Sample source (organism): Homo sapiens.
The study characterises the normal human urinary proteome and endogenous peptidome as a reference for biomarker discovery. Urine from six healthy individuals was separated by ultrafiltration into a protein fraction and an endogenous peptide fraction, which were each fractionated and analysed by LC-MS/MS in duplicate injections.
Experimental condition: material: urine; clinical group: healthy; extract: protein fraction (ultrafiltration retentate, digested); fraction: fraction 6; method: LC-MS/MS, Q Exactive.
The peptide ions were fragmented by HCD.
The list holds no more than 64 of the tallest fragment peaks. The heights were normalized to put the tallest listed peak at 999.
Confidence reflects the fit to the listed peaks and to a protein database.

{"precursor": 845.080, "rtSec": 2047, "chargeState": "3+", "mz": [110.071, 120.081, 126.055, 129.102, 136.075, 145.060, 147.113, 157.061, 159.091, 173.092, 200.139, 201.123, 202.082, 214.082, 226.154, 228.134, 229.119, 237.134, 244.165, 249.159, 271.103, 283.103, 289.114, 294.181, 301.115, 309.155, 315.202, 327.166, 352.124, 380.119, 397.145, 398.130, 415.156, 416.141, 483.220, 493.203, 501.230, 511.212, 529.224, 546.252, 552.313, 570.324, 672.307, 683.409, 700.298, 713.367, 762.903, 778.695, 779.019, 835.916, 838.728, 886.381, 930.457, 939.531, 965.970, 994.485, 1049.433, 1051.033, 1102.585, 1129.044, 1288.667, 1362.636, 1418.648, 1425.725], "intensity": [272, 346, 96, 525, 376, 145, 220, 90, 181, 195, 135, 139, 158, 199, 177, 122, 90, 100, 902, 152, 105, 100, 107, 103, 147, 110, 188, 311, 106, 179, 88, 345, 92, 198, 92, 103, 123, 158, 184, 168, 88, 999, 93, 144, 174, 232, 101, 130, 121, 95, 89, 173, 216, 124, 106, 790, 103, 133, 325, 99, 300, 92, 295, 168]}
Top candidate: GSSSNIGAGYDVHWYQQLPGTAPK (0.90)
Modifications: none; Elemental formula: C113H165N31O36; Protein: Immunoglobulin lambda variable 1-40 (IGLV1-40, P01703); Protein positions: 43-66; Organism: Homo sapiens; Observed mass: 2532.218 Da
Peak labels:
y6 570.324
y2 244.165
y18^2+ 994.485
y1-H2O 129.102
Y immonium 136.075
y10 1102.585
PGTA internal 327.166
y11 1288.667
H immonium 110.071
y12^2+ 713.367
y1 147.113
y16^2+ 930.457
b3-H2O 214.082
b5-NH3 416.141
TA internal 173.092
y3 315.202
b6-NH3 529.224
W immonium 159.091
y2-H2O 226.154
b6 546.252
y12 1425.725
SN internal 202.082
b4-H2O 301.115
b2 145.060
y7 683.409
y19^2+ 1051.033
y9 939.531
y5-H2O^2+ 228.134
SSN internal 289.114
y17^2+ 965.970
SSN-H2O internal 271.103
y13^2+ 762.903
VH internal 237.134
b5-H2O 415.156
y6-H2O 552.313